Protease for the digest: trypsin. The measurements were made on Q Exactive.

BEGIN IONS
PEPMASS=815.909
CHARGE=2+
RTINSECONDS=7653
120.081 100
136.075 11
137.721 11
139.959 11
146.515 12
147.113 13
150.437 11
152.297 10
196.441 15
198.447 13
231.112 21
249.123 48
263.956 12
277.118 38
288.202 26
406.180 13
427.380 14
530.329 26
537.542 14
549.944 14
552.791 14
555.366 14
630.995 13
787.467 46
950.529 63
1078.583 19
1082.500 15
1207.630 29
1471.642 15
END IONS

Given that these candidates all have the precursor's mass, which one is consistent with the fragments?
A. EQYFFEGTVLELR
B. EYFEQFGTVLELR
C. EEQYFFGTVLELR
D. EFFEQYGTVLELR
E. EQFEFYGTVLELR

Option D. How many b and y ions does each candidate match? 3 for A, 3 for B, 3 for C, 7 for D and 4 for E.

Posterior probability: 0.99
Assignments:
  120.081 Imm-F
  136.075 Imm-Y
  249.123 a2
  277.118 b2
  288.202 y2
  406.180 b3-H2O
  530.329 y4
  787.467 y7
  950.529 y8
  1078.583 y9
  1207.630 y10